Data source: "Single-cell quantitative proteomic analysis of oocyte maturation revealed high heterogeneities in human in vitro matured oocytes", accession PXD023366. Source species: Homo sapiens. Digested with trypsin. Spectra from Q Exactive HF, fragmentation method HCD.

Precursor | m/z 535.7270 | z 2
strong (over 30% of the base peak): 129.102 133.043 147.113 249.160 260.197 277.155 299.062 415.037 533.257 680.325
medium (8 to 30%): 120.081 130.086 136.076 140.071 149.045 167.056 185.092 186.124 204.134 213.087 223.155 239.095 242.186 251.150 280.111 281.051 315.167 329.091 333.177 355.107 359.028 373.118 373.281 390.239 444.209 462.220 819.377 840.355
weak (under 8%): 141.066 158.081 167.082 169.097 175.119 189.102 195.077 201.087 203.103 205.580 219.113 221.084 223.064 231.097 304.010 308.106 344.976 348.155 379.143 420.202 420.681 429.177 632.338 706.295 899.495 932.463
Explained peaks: 147.113: y1, 204.134: y2, 333.177: y3, 462.220: y4, 533.257: y5, 680.325: y6, 840.355: y7, 420.681: y7^2+, 231.097: b2, 129.102: y1-H2O, 130.086: y1-NH3, 186.124: y2-H2O, 315.167: y3-H2O, 444.209: y4-H2O, 213.087: b2-H2O, 373.118: b3-H2O, 203.103: a2, 348.155: internal FAE, 379.143: internal C[+57.0215]FA, 120.081: Imm-F, 133.043: Imm-C(cam)
Call: ETC[+57.0215]FAEEGK
Assignment confidence: 99%
Modifications: carbamidomethylation on C3
Molecular formula: C44H67N11O18S
Calculated monoisotopic mass: 1069.4386 Da
Mass error: +0.8 ppm
Matched intensity: 38%
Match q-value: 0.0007
Protein match: Albumin (ALB, P02768)
Position in protein: 589-597
Species: Homo sapiens
Measured neutral mass: 1069.439 Da
Likely also present: HLLNGDNMR, 2+, precursor 535.26. Ions: 175.119: y1, 251.150: b2, 420.202: y3, 706.295: y6, 819.377: y7, 932.463: y8